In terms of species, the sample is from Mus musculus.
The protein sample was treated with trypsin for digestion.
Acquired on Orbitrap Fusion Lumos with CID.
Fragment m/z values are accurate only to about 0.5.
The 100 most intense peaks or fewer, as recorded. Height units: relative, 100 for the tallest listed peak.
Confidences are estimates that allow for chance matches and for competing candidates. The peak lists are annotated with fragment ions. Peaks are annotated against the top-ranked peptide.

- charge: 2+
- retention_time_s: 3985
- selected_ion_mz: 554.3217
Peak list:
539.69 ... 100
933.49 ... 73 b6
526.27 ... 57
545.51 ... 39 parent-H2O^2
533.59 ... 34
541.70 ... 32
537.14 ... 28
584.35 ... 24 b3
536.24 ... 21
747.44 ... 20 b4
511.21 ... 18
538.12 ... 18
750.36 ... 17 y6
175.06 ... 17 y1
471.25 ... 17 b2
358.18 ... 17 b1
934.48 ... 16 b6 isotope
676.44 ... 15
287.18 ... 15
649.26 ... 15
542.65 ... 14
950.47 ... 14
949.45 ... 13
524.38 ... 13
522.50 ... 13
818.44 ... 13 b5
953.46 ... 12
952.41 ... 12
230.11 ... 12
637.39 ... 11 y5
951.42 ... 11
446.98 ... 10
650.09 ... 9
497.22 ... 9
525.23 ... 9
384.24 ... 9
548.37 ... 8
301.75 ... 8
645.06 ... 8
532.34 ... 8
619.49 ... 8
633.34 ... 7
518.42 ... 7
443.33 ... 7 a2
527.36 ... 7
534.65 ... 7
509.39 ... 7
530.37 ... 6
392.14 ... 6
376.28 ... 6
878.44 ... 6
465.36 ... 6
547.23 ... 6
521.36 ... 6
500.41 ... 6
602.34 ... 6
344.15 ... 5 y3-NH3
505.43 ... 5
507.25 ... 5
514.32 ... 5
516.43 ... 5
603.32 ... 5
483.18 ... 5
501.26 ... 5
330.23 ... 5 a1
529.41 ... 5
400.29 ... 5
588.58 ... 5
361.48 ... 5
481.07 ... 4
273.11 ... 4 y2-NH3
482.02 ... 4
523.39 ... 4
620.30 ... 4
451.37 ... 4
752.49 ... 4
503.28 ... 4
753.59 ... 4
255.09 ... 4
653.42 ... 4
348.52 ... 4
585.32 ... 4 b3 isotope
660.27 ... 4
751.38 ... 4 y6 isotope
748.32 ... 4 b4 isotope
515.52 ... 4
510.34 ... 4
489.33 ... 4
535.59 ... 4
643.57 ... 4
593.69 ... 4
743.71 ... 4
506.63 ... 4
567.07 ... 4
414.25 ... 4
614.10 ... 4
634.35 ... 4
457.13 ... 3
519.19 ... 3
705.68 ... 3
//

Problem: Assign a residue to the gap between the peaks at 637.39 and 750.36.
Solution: Between the peaks lies a gap of 112.97, matching leucine or isoleucine (L/I), for which the residue mass is 113.08.

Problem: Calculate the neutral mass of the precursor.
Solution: (m/z − 1.00728) × 2 = 1106.629 Da.

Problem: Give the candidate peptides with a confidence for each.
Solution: [TMT6plex]-QILYADR
Probability correct: 0.95
Next best: none found

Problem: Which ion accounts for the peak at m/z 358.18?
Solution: The peak at m/z 358.18 belongs to b1, i.e. the first residue (Q), charge 1+.

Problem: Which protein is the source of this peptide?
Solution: Myomesin-3 (Myom3, A2ABU4), residues 321 to 327.

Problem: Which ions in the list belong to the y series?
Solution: y1, y5 and y6.

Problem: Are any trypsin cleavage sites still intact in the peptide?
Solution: Count: 0.